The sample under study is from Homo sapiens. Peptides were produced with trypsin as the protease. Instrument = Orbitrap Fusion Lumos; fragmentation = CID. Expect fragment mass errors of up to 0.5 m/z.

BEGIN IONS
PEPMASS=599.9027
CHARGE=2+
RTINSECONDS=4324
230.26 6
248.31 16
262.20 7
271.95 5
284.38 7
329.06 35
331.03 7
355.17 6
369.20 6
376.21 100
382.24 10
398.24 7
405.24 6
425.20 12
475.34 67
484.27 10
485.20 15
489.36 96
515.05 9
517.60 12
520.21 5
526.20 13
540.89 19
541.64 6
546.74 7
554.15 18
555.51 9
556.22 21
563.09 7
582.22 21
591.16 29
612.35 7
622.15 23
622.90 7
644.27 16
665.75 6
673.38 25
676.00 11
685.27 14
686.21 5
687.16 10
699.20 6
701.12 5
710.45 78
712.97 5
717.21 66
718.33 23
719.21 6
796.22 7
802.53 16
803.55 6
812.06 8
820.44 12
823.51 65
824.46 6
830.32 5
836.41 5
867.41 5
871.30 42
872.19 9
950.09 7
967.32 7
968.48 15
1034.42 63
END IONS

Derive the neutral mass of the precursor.
1197.791 Da = 2 × (m/z − 1.00728).

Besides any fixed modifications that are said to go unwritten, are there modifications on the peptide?
Yes, the following: a TMT 6/10/11-plex tag on K9.

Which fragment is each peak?
y1+ 376.21, y2+ 489.36, y4+ 673.38, y5+ 802.53, y7++ 515.05, b5+ 526.20, b7+ 710.45, b8+ 823.51, prec-H2O++ 591.16, y5+ isotope 803.55, b8+ isotope 824.46

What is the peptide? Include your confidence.
LGLLEALLK(+229.16)
Chance of being right: 0.98

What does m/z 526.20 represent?
The ion b5+ accounts for m/z 526.20: the first 5 residues (LGLLE), charge 1+.

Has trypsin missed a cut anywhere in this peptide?
No missed sites.

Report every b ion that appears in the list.
b5, b7 and b8.